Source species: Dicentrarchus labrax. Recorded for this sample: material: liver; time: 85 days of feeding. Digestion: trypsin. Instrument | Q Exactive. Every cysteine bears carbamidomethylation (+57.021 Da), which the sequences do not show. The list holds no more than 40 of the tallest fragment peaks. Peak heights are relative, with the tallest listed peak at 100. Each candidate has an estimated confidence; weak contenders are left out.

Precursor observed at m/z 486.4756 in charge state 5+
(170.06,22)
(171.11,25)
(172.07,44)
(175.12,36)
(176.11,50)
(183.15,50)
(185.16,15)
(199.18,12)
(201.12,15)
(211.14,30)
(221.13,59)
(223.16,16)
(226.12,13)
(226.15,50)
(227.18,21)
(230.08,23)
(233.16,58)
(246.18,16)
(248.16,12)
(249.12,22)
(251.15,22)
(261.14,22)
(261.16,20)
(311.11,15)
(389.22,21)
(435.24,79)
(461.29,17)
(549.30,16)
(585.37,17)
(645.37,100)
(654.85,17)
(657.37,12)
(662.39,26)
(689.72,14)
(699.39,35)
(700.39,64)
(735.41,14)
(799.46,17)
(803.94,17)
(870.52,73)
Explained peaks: 175.12 (y1), 435.24 (y3), 645.37 (y5), 870.52 (y7), 735.41 (y12^2), 803.94 (y13^2), 657.37 (y16^3), 689.72 (y17^3), 261.16 (b2), 233.16 (a2), 461.29 (internal-PLLH)
Match: IFTPLLHHIDNEKPKPIPYR
How sure: 0.90
Other possibilities: none found
Modifications: none
Calculated monoisotopic mass: 2427.3427 Da
Error: -0.4 ppm
Cleavages seen: 9 of 19
Measured neutral mass: 2427.342 Da
Residues whose order the peaks leave open: I1-F2, L5-H7, I9-K13, P14-K15, P16-I17, P18-Y19